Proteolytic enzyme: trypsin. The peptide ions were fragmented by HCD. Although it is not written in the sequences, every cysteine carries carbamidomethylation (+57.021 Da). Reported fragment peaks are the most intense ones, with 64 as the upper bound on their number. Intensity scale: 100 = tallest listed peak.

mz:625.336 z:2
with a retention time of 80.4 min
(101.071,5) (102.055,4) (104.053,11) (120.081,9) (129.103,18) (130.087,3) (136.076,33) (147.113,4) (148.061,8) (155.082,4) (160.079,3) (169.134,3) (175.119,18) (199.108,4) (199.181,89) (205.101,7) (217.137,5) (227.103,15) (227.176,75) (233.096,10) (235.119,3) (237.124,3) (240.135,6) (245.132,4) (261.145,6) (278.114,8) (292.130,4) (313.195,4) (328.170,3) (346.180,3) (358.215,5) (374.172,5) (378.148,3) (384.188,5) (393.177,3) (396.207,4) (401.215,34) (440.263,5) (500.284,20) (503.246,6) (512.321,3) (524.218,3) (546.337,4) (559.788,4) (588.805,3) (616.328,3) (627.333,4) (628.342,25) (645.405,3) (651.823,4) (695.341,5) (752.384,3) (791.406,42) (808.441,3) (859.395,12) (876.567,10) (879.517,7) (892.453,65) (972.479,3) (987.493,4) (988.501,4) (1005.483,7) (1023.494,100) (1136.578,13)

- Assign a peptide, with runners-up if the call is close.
  ILMTYQVPER
Certainty: secure
Close rivals: none in contention

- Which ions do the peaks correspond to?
  101.07 (immonium Q), 102.06 (immonium E), 104.05 (immonium M), 136.08 (immonium Y), 175.12 (y1), 199.11 (internal-PE-CO), 199.18 (a2), 205.10 (internal-MT-CO), 217.14 (internal-LM-CO), 227.10 (internal-PE), 227.18 (b2), 233.10 (internal-MT), 245.13 (internal-LM), 292.13 (internal-YQ), 328.17 (internal-LMT-H2O), 346.18 (internal-LMT), 358.22 (b3), 384.19 (y3-NH3), 393.18 (internal-TYQ), 396.21 (y6^2), 401.22 (y3), 500.28 (y4), 503.25 (y8-H2O^2), 524.22 (internal-MTYQ), 559.79 (y9-H2O^2), 616.33 (p-H2O^2), 628.34 (y5), 791.41 (y6), 892.45 (y7), 1005.48 (y8-H2O), 1023.49 (y8), 1136.58 (y9)

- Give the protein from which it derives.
  Period circadian protein homolog 3 (PER3, P56645), residues 1115 to 1124.

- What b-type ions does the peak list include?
  b2 and b3.